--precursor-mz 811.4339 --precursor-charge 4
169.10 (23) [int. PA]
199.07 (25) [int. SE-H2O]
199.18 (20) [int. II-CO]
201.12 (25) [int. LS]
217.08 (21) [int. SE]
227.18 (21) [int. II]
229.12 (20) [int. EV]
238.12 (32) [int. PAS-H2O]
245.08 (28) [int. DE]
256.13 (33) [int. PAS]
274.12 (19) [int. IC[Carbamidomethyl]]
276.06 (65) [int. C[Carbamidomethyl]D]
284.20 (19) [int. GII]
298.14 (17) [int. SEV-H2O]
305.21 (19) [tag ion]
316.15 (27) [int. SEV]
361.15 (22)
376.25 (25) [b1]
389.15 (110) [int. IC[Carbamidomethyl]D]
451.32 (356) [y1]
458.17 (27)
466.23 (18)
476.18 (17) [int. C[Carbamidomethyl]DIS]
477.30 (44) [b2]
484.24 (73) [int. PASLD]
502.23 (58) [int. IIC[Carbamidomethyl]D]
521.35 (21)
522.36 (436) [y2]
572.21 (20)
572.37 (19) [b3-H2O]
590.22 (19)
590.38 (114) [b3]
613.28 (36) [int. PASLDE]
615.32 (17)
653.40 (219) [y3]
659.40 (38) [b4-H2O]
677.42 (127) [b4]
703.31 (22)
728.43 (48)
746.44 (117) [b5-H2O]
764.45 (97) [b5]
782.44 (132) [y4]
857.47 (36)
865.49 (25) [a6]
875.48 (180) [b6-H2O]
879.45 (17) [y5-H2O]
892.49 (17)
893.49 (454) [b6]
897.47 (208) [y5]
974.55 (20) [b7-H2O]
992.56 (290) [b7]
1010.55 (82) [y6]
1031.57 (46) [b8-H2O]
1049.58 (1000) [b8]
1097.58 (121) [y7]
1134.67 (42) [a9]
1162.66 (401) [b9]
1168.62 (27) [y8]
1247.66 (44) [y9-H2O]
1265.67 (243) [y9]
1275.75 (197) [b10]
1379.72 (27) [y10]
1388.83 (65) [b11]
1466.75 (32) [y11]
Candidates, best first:
1) [TMTpro]-ATLSSEVGIIIC[Carbamidomethyl]DISNPASLDEMAK[TMTpro], 0.99
Formula: C127[13C]14H238N30[15N]4O47S2; Monoisotopic mass: 3241.7071 Da; Explained intensity: 96%; Bond coverage: 22 of 24; Source protein: Saccharopine dehydrogenase-like oxidoreductase (Sccpdh, Q6AY30); Position in protein: 66-90; Precursor neutral mass: 3241.706 Da; Order taken from the database: C12-I14

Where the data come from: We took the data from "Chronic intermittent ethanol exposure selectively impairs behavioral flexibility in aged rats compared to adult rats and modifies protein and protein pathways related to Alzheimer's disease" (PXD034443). Material from Rattus norvegicus was analysed. The peptides come from proteins digested with trypsin. Data were collected on Q Exactive HF.